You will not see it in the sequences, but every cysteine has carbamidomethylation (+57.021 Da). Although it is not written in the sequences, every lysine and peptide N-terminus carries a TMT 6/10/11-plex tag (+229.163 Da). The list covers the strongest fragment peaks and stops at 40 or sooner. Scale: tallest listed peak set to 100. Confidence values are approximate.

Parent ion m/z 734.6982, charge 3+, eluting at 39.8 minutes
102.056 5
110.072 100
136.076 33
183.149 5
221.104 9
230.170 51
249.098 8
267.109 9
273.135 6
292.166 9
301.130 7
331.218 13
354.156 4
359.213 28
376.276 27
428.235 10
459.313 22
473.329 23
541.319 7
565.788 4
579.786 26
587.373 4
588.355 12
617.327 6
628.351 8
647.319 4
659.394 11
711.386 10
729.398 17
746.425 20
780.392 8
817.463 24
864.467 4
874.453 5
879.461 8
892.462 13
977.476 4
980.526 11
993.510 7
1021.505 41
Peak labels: 376.276 is y1 +K, 359.213 is b1 +E, 428.235 is b2 +S[-18.0106], 541.319 is b3 +L, 628.351 is b4 +S, 729.398 is b5 +T, 892.462 is b6 +Y, 1021.505 is b7 +E, 579.786 is b8 2+ +H, 459.313 is y2-CH4SO, 588.355 is y3-CH4SO, 659.394 is y4-CH4SO, 746.425 is y5-CH4SO, 817.463 is y6-CH4SO, 980.526 is y7-CH4SO, 711.386 is b5-H2O, 874.453 is b6-H2O, 331.218 is a1, 864.467 is a6, 993.510 is a7, 249.098 is EH-H2O internal, 267.109 is EH internal, 273.135 is HY-CO internal, 301.130 is HY internal, 102.056 is imm E, 110.072 is imm H, 136.076 is imm Y, 230.170 is whole tag
ID: ES[-18.0106]LSTYEHYASAEM[+15.9949]K - 0.65 / ESLS[-18.0106]TYEHYASAEM[+15.9949]K - 0.15 / ESLST[-18.0106]YEHYASAEM[+15.9949]K - 0.10
Localization is not certain.
Source protein: Titin (Ttn, A2ASS6)
Protein's organism: Mus musculus

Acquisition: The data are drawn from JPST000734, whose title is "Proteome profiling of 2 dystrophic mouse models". The sample was taken from Mus musculus. Enzymatic digestion was performed using trypsin. Mass spectrometer Q Exactive, fragmentation HCD.